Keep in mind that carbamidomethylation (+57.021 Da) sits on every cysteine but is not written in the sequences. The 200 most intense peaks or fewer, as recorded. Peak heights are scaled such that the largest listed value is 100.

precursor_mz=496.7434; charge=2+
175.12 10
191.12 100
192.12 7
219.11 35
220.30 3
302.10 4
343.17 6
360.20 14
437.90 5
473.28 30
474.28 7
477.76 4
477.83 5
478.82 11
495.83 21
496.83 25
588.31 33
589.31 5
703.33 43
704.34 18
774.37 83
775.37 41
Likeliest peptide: AFADDLNAR (prob. 99%)
Backbone bonds with an ion: 6 of 8; Species: Pseudomonas aeruginosa; Precursor neutral mass: 991.472 Da
Annotated peaks: 175.12 -> y1 | 191.12 -> a2 | 192.12 -> a2 isotope | 219.11 -> b2 | 302.10 -> int. ADD | 343.17 -> y3-NH3 | 360.20 -> y3 | 473.28 -> y4 | 474.28 -> y4 isotope | 588.31 -> y5 | 589.31 -> y5 isotope | 703.33 -> y6 | 704.34 -> y6 isotope | 774.37 -> y7 | 775.37 -> y7 isotope

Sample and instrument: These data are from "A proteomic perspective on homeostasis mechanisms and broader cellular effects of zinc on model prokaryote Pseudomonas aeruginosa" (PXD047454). The sample was sourced from Pseudomonas aeruginosa PAO1. Experimental condition: material: cells; medium: M9 minimal medium; time: 16 h (mid-log phase). Proteins were subjected to digestion with trypsin. The measurements were made on Q Exactive.